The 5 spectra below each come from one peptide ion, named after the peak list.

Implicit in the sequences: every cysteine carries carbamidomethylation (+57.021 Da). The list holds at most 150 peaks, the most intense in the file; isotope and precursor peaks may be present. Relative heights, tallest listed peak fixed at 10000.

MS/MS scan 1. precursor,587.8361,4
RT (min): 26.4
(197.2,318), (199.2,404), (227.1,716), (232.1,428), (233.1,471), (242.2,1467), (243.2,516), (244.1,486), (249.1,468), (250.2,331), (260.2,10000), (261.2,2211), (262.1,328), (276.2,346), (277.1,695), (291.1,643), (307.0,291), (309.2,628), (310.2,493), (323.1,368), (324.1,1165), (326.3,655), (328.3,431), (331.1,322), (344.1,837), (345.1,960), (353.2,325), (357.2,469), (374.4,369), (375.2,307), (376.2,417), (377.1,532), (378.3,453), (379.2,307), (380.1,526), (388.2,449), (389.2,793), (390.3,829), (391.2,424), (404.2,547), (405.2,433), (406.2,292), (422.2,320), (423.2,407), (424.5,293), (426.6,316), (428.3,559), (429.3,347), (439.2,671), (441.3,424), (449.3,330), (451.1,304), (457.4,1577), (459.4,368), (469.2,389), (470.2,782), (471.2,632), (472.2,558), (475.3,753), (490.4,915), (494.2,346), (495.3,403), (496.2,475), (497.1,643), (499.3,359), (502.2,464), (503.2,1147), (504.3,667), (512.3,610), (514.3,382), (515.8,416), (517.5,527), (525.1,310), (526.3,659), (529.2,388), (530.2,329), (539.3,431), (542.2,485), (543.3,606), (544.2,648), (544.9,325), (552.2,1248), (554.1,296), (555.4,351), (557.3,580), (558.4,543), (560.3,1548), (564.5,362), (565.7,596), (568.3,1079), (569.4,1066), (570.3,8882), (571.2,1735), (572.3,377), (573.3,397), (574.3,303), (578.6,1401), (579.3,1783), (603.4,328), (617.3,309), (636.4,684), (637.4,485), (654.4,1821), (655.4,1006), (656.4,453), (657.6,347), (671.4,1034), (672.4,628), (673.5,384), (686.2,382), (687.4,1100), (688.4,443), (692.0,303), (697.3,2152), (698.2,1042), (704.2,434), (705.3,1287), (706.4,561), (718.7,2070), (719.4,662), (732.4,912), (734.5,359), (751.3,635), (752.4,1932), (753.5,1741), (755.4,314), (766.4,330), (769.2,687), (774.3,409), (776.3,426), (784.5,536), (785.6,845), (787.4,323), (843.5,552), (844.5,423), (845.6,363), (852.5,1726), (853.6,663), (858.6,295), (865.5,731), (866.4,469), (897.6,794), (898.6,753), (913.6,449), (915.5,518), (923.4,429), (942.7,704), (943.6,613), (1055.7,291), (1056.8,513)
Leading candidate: YPLKEIVVIHQDPEALKDIK (high)
Identified fragments: y2 260.2, y10-H2O++ or y10-NH3++ 570.3, b12++ 718.7, y10++ 579.3, y8++ 457.4, y2-H2O 242.2, y4 503.2, y6 687.4, y6++ 344.1, b8 942.7, b7 843.5, b4 502.2, y8 913.6, y6 iso1 688.4

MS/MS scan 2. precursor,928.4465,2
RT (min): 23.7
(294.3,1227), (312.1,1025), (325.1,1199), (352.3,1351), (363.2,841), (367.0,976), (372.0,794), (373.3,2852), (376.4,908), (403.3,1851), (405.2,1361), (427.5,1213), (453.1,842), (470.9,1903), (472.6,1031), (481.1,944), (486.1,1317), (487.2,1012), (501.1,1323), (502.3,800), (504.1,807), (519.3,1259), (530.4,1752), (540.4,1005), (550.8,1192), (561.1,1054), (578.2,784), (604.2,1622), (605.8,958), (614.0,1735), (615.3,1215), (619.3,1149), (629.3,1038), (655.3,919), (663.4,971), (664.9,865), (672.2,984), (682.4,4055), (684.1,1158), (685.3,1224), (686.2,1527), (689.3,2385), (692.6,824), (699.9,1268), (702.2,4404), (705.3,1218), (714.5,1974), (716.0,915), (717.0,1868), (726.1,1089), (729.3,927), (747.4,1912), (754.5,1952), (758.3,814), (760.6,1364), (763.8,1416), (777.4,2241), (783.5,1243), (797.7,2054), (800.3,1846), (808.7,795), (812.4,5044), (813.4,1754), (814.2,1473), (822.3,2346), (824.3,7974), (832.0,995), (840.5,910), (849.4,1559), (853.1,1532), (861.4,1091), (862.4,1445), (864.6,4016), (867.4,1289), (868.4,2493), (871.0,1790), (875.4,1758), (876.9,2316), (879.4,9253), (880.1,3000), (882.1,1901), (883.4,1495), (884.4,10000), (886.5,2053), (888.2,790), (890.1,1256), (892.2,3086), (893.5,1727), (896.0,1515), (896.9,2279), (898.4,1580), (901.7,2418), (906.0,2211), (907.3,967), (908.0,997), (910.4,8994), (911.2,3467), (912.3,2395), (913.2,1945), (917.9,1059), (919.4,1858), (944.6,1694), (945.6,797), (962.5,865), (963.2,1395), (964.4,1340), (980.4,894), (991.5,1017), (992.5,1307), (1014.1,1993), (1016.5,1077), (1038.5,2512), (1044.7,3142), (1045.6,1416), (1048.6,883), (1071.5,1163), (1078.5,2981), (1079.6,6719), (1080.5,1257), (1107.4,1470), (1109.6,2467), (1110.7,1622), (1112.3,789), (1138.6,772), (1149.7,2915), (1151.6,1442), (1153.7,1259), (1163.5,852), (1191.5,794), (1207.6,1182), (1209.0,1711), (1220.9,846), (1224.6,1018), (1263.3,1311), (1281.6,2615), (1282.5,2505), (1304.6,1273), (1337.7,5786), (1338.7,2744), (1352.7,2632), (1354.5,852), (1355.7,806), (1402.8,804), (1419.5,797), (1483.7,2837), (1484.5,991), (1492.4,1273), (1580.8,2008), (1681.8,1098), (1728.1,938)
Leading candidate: KM(ox)IDAGDALIYM(ox)EPEK (high)
Identified fragments: y6 812.4, y15++ 864.6, b10 1044.7, y3 373.3, b13 1483.7, y12 1352.7, y11 1281.6, y8 1038.5, y11 iso1 1282.5, y9 1109.6, y14 or b14 1580.8, b7 747.4, y6 iso1 813.4, y9 iso1 1110.7, b10 iso1 1045.6, b6-NH3 615.3, b11 1207.6, y10 1224.6, b7-H2O 729.3, y4 502.3

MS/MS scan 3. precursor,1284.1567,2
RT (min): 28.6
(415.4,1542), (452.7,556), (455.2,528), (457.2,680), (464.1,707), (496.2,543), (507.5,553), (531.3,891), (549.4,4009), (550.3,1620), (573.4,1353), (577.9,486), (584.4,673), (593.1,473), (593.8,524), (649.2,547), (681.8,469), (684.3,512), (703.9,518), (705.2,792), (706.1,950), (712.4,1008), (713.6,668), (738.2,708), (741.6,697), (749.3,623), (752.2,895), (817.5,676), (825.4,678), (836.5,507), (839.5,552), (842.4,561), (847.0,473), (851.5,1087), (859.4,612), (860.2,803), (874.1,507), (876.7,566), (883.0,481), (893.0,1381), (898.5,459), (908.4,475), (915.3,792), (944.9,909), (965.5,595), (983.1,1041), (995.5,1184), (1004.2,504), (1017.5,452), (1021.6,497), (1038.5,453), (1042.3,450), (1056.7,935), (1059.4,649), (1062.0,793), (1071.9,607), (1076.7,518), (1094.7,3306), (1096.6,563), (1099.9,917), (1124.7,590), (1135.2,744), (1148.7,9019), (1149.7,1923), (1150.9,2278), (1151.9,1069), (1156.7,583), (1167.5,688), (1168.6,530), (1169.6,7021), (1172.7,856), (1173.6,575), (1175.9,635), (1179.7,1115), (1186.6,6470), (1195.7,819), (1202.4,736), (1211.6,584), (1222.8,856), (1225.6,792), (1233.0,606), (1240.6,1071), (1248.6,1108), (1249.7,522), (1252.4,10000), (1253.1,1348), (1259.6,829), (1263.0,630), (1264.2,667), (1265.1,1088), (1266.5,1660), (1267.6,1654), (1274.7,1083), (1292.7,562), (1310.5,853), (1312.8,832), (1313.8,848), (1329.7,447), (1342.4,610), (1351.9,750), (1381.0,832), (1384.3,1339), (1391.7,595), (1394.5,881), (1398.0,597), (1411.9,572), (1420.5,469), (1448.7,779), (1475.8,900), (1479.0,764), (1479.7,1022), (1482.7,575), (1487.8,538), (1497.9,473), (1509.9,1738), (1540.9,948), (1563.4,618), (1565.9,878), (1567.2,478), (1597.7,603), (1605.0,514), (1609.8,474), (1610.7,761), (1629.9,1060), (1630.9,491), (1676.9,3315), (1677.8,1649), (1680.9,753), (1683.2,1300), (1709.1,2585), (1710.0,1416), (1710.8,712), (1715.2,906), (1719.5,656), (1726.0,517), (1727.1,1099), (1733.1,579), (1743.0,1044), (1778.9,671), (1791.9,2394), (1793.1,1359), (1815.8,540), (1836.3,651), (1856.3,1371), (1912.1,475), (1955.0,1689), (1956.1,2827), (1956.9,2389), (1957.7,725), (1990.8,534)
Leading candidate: TELAEPIAIRPTSETVM(ox)YPAYAK (fairly high)
Identified fragments: y5 549.4, b10 1094.7, b16 1709.1, y5 iso1 550.3, b4 415.4, b16 iso1 1710.0, y14 1629.9, y15 1743.0, y6 712.4, y7 859.4, b10-H2O 1076.7, y15-NH3 1726.0, y14 iso1 1630.9

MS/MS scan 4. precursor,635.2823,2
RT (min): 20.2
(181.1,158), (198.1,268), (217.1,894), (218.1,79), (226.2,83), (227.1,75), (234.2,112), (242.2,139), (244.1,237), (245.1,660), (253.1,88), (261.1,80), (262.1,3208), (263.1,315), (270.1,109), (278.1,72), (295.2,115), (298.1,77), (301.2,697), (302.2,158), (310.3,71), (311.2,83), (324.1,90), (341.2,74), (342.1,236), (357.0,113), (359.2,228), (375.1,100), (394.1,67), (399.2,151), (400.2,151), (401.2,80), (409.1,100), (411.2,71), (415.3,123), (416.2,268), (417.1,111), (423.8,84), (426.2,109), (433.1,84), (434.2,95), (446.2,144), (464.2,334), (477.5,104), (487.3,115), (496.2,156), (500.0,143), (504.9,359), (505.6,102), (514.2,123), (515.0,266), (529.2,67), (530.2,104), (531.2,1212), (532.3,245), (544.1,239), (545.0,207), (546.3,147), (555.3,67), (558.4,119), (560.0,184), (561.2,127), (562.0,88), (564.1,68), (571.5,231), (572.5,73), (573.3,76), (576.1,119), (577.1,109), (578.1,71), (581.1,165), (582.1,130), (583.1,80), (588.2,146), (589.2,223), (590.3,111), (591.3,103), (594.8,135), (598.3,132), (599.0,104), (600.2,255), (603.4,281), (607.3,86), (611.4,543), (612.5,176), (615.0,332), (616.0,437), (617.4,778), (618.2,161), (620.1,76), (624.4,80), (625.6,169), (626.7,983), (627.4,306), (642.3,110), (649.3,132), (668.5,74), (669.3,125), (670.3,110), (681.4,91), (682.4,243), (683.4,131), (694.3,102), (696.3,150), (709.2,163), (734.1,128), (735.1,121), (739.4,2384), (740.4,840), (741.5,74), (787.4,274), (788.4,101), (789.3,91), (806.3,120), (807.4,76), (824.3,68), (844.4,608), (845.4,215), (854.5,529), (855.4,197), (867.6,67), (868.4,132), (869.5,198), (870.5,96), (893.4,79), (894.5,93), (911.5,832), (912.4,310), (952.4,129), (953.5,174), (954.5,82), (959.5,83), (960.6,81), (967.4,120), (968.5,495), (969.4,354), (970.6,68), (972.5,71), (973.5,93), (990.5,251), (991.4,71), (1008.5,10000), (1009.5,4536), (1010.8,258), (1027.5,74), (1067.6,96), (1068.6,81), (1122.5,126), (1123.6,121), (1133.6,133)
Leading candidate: M(ox)NPGDGAFYGPK (high)
Identified fragments: y10 1008.5, y10 iso1 1009.5, b2 262.1, y7 739.4, b5 531.2, y7 iso1 740.4, y9 911.5, y3 301.2, b2-NH3 245.1, y5 611.4, y8 854.5, y10++ 504.9, b9 969.4, y4 464.2, y9 iso1 912.4, b4 416.2, y10-H2O 990.5, b5 iso1 532.3, y6 682.4, b3-NH3 342.1, b3 359.2, y8 iso1 855.4, y5 iso1 612.5, y6 iso1 683.4, y10-H2O iso1 991.4, b9 iso1 970.6

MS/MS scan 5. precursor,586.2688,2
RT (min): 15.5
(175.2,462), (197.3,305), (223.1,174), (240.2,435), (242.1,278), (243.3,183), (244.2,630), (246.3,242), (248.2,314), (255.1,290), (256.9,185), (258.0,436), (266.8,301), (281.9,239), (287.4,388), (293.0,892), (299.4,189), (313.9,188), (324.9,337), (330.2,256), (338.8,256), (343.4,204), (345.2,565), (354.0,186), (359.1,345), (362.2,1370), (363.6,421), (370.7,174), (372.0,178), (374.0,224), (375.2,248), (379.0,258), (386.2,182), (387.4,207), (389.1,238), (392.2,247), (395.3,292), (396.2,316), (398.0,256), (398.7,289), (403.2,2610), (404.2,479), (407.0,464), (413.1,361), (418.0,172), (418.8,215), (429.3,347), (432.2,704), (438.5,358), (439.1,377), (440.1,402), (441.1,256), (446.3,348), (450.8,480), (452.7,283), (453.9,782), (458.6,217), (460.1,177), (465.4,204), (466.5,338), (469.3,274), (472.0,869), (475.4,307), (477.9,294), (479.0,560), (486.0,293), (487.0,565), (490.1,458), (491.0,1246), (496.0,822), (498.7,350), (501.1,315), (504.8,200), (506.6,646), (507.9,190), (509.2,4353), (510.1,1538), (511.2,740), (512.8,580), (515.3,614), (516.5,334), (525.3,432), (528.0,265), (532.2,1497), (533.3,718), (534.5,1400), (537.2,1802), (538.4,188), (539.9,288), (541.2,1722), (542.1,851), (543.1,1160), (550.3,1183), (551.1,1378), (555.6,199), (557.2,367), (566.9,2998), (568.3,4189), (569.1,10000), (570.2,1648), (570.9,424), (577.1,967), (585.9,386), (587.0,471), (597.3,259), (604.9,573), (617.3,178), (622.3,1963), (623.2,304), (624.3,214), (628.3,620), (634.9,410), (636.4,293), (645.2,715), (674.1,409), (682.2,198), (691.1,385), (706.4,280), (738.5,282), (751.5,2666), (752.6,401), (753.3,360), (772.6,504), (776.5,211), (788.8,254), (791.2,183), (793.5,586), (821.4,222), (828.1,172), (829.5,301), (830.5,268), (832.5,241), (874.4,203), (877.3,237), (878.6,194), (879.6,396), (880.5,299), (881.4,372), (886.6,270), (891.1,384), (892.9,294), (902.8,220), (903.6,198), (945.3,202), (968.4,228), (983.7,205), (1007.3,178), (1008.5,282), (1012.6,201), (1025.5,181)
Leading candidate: EYQELM(ox)NTK (fairly high)
Identified fragments: y4 509.2, y6 751.5, b3-H2O 403.2, y5 622.3, y4 iso1 510.1, b4-H2O 532.2, y3 362.2, b4 550.3, precursor-H2O++ 577.1, b2 293.0, b4-H2O iso1 533.3, b5-H2O 645.2, y6 iso1 752.6, y2 248.2, y5 iso1 623.2

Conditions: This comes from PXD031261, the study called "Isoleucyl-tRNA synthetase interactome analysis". The sample was prepared from Homo sapiens. For digestion, trypsin was used. MS instrument: Orbitrap Fusion Lumos. Low-resolution MS/MS; allow 0.5 m/z on fragment masses.